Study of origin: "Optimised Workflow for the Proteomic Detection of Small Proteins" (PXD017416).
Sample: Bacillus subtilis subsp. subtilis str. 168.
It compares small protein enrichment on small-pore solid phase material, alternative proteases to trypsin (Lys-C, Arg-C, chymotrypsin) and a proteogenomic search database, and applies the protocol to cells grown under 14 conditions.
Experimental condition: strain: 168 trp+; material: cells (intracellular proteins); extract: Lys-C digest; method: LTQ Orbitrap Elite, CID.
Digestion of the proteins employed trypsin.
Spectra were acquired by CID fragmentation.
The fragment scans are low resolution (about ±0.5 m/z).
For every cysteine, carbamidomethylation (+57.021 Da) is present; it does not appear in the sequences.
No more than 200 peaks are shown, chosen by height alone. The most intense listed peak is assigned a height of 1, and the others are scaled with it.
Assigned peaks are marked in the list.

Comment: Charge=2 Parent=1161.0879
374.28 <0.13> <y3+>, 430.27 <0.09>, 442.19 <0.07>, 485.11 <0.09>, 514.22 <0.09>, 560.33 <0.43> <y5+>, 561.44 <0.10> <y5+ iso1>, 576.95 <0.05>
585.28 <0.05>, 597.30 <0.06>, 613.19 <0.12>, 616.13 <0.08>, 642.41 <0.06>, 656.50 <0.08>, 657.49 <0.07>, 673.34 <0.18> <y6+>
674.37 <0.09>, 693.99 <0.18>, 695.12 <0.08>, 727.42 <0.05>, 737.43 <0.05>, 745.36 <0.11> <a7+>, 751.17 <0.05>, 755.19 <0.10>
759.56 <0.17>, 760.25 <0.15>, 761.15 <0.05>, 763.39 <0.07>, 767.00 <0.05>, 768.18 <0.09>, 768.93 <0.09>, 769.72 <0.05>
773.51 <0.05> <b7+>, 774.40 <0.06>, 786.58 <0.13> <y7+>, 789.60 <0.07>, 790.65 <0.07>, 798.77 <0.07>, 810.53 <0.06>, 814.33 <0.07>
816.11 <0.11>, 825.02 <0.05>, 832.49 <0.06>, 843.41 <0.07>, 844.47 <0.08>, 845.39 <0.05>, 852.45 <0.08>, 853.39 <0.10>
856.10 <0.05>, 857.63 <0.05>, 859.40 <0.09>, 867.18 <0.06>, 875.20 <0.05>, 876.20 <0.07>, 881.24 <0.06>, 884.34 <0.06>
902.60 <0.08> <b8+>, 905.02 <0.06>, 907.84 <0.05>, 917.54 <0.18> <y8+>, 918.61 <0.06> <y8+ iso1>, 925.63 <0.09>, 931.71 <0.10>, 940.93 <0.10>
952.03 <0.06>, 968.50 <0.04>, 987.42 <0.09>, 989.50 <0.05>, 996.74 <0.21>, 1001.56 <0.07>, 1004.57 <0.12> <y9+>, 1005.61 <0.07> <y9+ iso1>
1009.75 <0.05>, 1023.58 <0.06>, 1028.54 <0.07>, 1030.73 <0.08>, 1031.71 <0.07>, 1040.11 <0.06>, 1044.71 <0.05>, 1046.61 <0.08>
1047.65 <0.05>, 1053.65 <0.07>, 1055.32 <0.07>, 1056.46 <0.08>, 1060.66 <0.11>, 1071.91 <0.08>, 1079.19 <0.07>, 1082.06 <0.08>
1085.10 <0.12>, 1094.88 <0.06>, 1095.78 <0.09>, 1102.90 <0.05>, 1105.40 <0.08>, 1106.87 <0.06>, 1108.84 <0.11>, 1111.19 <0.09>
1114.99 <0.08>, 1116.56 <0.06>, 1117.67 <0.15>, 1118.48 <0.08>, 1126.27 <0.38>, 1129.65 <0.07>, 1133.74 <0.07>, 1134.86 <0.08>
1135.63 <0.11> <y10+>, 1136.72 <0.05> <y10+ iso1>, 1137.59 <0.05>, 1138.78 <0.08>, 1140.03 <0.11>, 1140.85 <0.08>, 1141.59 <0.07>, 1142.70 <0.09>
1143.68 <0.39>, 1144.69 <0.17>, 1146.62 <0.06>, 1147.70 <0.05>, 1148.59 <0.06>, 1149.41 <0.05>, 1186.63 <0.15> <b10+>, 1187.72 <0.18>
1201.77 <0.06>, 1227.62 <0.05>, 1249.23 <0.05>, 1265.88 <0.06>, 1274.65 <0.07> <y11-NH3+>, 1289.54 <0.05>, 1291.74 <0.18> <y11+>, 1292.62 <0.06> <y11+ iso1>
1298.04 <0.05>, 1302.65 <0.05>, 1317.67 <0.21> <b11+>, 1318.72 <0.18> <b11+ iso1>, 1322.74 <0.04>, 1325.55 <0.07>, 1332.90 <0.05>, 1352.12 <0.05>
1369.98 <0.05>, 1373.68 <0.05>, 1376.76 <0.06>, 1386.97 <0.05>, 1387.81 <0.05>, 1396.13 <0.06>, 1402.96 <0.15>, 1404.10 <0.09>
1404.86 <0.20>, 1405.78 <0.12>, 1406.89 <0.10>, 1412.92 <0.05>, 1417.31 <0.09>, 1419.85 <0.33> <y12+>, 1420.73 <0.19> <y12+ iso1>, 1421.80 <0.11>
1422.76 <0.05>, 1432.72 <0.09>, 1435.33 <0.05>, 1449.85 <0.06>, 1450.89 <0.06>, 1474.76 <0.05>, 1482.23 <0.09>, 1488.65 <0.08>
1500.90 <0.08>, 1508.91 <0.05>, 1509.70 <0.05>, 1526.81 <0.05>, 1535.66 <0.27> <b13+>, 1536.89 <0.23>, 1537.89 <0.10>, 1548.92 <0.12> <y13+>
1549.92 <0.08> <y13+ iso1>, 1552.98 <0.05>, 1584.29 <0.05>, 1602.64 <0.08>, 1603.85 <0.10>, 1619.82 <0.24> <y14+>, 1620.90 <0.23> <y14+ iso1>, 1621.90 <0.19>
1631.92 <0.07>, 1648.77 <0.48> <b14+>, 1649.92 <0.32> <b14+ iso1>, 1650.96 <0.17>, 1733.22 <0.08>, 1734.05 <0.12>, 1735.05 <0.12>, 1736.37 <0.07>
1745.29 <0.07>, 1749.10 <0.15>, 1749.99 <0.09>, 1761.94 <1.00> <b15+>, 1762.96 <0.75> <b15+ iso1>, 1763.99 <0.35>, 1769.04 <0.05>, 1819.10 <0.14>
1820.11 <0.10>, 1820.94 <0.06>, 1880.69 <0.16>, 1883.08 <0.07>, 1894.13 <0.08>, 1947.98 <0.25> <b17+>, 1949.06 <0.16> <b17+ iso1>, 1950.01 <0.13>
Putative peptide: ISQLMEAEQRMSMLIGELNK
Estimated confidence: firm
Lower-ranked matches: none close
Modified residues: none
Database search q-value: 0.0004
Protein's organism: Bacillus subtilis